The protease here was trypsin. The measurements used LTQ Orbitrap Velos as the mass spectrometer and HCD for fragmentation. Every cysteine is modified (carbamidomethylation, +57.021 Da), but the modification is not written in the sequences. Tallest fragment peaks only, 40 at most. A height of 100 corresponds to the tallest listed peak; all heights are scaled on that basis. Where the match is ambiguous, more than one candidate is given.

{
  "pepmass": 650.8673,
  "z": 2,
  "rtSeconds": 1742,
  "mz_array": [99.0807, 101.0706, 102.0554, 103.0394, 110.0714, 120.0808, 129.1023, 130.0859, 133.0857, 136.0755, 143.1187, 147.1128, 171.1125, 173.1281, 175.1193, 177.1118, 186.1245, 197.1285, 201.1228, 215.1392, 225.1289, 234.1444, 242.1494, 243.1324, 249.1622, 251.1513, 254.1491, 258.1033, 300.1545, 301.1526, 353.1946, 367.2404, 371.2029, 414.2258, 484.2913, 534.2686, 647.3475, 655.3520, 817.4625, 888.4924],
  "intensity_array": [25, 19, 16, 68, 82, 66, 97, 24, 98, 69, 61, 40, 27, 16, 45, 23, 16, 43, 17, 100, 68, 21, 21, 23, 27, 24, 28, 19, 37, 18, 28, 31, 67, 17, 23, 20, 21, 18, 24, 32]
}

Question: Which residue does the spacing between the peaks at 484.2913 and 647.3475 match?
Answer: A difference of 163.0562 is observed; it matches tyrosine (Y), residue mass 163.0633.

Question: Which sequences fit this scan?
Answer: ELGIAGLYLHSK - near certain, 99%

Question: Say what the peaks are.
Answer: 102.06 a1+; 110.07 imm(H); 129.10 y1-H2O+; 130.09 y1-NH3+; 136.08 imm(Y); 143.12 internal LG-CO; 147.11 y1+; 171.11 internal LG; 215.14 a2+; 234.14 y2+; 242.15 internal GIA; 243.13 b2+; 251.15 internal LH; 300.15 b3+; 353.19 y3-H2O+; 371.20 y3+; 484.29 y4+; 647.35 y5+; 817.46 y7+; 888.49 y8+